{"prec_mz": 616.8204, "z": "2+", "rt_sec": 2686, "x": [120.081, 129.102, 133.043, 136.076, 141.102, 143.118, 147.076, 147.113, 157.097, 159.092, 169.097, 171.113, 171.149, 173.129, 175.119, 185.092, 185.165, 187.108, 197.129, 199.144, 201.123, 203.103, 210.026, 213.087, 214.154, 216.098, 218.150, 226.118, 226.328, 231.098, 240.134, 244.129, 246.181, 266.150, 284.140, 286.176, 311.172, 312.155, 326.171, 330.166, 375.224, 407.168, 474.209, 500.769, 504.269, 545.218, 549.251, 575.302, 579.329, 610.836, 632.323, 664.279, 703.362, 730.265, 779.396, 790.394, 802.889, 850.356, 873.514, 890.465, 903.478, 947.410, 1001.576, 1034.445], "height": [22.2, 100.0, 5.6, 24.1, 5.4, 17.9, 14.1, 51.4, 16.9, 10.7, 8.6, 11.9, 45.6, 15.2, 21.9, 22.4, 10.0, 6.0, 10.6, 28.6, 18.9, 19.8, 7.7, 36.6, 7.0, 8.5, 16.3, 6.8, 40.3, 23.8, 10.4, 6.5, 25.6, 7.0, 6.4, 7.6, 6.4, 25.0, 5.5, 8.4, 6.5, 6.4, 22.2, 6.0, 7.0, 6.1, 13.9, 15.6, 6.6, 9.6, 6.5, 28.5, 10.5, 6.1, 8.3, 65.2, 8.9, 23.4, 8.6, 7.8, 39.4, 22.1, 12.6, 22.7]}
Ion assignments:
- 147.113: y1 +K
- 246.181: y2 +V
- 375.224: y3 +E
- 504.269: y4 +E
- 575.302: y5 +A
- 703.362: y6 +Q
- 790.394: y7 +S
- 903.478: y8 +L
- 231.098: b2 +ET
- 330.166: b3 +V
- 129.102: y1-18
- 213.087: b2-18
- 312.155: b3-18
- 203.103: a2
Peptide: ETVLSQAEEVK
Match probability: 99%
Elemental formula: C52H89N13O21; Error: -2.7 ppm; Explained intensity: 39%; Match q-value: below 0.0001; Source protein: A-kinase anchor protein 5 (Akap5, P24587); Position in protein: 363-373; Protein's organism: Rattus norvegicus; Stretches of unproven order: E1-T2

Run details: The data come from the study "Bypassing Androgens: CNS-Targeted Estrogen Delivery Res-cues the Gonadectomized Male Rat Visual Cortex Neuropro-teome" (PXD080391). Source organism: Rattus norvegicus. Sample conditions: strain: Brown Norway; material: visual cortex; treatment: orchiectomy. Peptides were generated by digestion with trypsin. MS instrument: Orbitrap Exploris 480.